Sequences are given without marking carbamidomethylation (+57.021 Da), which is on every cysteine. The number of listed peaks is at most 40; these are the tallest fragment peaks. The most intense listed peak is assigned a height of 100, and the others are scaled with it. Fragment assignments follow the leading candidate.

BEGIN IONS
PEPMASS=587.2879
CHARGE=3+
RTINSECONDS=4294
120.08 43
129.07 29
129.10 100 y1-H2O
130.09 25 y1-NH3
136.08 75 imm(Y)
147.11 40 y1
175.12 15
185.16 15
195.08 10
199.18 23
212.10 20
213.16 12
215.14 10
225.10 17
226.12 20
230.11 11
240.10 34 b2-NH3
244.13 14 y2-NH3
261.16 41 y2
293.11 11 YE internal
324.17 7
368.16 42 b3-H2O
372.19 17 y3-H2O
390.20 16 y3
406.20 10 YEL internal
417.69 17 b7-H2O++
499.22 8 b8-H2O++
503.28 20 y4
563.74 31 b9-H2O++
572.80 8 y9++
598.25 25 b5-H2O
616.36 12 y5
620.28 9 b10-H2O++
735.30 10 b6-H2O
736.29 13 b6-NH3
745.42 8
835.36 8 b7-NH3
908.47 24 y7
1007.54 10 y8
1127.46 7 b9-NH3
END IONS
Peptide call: QQETEHVYELLENK, 0.99
Modifications: none | Calculated monoisotopic mass: 1758.8424 Da | Mass error: -0.3 ppm | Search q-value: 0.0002 | Neutral mass: 1758.842 Da | Residues whose order the peaks leave open: Q1-E5, Y8-E9

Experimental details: Organisms in this study: Homo sapiens and Mus musculus. The protease here was trypsin. Spectra from Orbitrap Exploris 480.